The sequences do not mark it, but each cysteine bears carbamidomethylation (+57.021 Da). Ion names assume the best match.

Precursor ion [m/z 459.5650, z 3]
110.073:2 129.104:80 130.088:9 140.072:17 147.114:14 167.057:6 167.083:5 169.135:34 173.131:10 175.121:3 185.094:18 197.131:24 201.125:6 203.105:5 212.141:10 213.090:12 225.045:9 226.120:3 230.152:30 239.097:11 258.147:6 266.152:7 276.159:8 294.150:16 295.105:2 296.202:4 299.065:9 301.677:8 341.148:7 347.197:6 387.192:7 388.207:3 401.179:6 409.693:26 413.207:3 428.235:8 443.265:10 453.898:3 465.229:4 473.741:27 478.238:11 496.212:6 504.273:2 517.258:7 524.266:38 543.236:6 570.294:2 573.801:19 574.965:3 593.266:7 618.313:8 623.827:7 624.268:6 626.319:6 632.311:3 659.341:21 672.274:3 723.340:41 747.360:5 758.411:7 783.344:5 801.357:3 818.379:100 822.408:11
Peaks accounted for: y1-H2O (129.104), y1-NH3 (130.088), y1 (147.114), a2 (203.105), b2-H2O (213.090), y2-H2O (258.147), y2 (276.159), internal PQD (341.148), y3 (347.197), y7-NH3++ (401.179), y7++ (409.693), b4-H2O (413.207), y8-NH3++ (465.229), y8++ (473.741), y4 (478.238), y9++ (524.266), y10++ (573.801), y5 (593.266), internal PQDMAE (672.274), y7-NH3 (801.357), y7 (818.379)
Matches:
1. ETVTKPQDMAEK - 99%
PTMs: none; Monoisotopic mass: 1375.6653 Da; Error: +5.7 ppm; Backbone bonds with an ion: 9 of 11; Neutral mass: 1375.673 Da; Order taken from the database: E1-T2, P6-Q7

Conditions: The sample originates from Homo sapiens. Fragmentation = HCD.